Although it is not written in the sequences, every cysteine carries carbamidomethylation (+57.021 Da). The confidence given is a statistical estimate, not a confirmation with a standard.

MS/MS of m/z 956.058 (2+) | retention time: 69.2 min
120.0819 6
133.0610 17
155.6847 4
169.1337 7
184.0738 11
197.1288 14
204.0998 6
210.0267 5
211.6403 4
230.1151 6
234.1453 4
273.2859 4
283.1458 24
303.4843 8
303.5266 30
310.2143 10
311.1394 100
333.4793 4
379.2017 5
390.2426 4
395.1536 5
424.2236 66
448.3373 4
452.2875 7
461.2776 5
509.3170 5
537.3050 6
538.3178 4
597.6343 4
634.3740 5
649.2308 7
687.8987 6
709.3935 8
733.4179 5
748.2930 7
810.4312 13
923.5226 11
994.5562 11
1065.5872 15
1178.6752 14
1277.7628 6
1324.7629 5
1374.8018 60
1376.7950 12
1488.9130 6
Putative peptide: FYILPVIAALTTFVQSK
Posterior probability: 0.99
PTMs: none
Chemical formula: C94H147N19O23
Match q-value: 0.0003
Protein: YidC/Oxa1 family membrane protein insertase (KB449_31300, A0ABT6TRJ2)
Residues: 157-173
Ions assigned:
120.0819: immonium F
169.1337: int(PV-CO)
197.1288: int(PV)
234.1453: y2+
283.1458: a2+
310.2143: int(LPV)
311.1394: b2+
424.2236: b3+
452.2875: int(PVIAA)
461.2776: y4+
537.3050: b4+
687.8987: y13++
709.3935: y6+
733.4179: b6+
810.4312: y7+
923.5226: y8+
994.5562: y9+
1065.5872: y10+
1178.6752: y11+
1277.7628: y12+
1374.8018: y13+

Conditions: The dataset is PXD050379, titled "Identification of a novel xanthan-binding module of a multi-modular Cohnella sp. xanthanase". organism=Cohnella sp. Conditions of this sample: strain: 56 VKM B-36720; genome: JAZDQE000000000; material: culture supernatant (secretome); extract: in-gel tryptic digest. Proteins were proteolysed with trypsin. Mass spectrometer: Q Exactive HF. Fragmentation method: HCD.